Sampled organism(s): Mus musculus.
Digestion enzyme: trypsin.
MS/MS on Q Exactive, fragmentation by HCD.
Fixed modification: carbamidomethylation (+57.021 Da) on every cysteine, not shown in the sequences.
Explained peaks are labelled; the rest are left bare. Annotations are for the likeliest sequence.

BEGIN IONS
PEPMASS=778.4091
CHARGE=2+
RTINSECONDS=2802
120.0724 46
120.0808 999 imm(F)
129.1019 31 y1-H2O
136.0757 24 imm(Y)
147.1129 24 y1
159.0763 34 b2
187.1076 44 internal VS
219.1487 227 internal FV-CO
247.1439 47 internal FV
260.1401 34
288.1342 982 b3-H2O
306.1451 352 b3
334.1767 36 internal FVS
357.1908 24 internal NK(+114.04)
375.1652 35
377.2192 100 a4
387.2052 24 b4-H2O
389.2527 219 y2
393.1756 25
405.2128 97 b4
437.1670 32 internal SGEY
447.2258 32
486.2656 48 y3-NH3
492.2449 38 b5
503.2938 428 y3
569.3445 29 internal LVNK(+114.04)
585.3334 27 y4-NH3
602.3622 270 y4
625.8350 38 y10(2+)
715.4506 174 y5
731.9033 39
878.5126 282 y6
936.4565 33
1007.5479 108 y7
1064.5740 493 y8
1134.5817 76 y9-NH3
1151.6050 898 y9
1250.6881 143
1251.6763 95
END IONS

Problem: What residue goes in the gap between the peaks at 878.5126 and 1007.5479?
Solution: Taking the difference yields 129.0353, in agreement with glutamate (E), residue mass 129.0426.

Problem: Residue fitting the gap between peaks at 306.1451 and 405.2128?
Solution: Measured gap 99.0677 versus residue mass 99.0684: a match to valine (V).

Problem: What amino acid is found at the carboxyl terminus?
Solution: Lysine (K)

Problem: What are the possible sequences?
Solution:
#1 GTFVSGEYLVNK(+114.04)K [almost certain]

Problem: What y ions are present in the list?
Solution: y1, y2, y3, y4, y5, y6, y7, y8, y9 and y10.